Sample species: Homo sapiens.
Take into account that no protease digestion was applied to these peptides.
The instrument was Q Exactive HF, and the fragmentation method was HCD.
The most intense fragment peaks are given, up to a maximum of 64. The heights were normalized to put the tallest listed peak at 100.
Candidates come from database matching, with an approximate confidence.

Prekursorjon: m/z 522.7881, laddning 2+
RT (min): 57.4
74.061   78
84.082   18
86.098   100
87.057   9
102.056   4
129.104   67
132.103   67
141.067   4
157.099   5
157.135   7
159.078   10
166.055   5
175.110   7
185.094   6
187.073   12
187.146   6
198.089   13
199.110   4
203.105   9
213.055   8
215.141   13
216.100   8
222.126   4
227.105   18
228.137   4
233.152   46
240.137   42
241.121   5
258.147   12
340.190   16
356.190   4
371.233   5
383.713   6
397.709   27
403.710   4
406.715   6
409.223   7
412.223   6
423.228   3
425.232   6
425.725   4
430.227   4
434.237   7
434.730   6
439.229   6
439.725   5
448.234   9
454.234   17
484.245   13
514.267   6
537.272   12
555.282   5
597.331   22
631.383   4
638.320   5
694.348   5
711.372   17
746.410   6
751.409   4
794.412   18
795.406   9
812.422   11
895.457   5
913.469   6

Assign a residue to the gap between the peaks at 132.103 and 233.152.
Gap of 101.049 observed, consistent with residue mass 101.048 for threonine (T).

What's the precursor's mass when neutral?
First m/z − 1.00728, then × 2: 1043.562 Da.

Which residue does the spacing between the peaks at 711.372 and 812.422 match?
The spacing comes out at 101.050. That corresponds to threonine (T), residue mass 101.048.

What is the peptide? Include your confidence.
1) KEPEINTTL: 0.99

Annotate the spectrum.
74.061 [imm T], 84.082 [imm K-NH3], 86.098 [imm L/I], 87.057 [imm N], 102.056 [imm E], 132.103 [y(1)], 175.110 [internal-TT-CO], 185.094 [internal-TT-H2O], 198.089 [internal-NT-H2O], 199.110 [internal-EP-CO], 203.105 [internal-TT], 215.141 [y(2)-H2O], 216.100 [internal-NT], 227.105 [internal-EP], 228.137 [internal-IN], 233.152 [y(2)], 240.137 [b(2)-H2O], 241.121 [b(2)-NH3], 258.147 [b(2)], 340.190 [internal-PEI], 356.190 [b(6)^2], 397.709 [b(7)-H2O^2], 406.715 [b(7)^2], 430.227 [y(4)-H2O], 454.234 [internal-PEIN], 484.245 [b(4)], 555.282 [internal-PEINT], 597.331 [b(5)], 694.348 [b(6)-NH3], 711.372 [b(6)], 794.412 [b(7)-H2O], 795.406 [b(7)-H2O isotope], 812.422 [b(7)], 895.457 [b(8)-H2O], 913.469 [b(8)]

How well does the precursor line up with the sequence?
The calculated m/z comes out at 522.7822, for an error of +11.2 ppm.

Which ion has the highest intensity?
m/z: 86.098 | Ion: imm L/I | Description: the immonium ion of leucine or isoleucine